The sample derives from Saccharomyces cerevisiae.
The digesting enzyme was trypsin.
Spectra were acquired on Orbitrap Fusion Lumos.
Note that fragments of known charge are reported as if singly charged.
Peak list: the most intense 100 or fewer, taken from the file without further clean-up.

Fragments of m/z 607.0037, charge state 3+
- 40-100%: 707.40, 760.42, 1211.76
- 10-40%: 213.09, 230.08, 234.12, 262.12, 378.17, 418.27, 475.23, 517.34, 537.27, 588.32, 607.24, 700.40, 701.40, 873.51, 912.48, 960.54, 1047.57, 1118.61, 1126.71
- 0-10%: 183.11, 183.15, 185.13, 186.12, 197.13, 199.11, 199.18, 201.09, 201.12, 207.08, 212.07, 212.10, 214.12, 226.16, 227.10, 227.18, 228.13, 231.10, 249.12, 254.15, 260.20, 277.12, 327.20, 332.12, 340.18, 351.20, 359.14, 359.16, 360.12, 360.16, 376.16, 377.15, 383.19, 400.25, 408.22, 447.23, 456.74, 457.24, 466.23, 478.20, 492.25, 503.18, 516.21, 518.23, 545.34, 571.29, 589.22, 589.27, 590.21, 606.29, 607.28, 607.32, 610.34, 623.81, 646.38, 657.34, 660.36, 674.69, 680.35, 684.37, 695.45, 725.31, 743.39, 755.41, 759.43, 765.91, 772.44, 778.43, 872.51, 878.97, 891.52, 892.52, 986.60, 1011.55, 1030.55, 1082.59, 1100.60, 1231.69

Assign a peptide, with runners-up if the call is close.
NFNVILASSLNEVGTLK
Confidence: 99%
Not ruled out: none in contention

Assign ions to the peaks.
260.20 [y2], 418.27 [y4], 517.34 [y5], 646.38 [y6], 760.42 [y7], 873.51 [y8], 960.54 [y9], 1047.57 [y10], 1118.61 [y11], 1231.69 [y12], 262.12 [b2], 376.16 [b3], 475.23 [b4], 588.32 [b5], 701.40 [b6], 772.44 [b7], 400.25 [y4-H2O], 201.12 [y4-NH3²⁺], 743.39 [y7-NH3], 1030.55 [y10-NH3], 1100.60 [y11-H2O], 359.14 [b3-NH3], 571.29 [b5-NH3], 684.37 [b6-NH3], 755.41 [b7-NH3], 234.12 [a2], 327.20 [NVI internal]

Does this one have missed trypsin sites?
No missed cleavages.

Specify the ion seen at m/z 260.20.
The annotation at m/z 260.20 is y2, which stands for the last 2 residues (LK), charge 1+.

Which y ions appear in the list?
y2, y4, y5, y6, y7, y8, y9, y10, y11 and y12.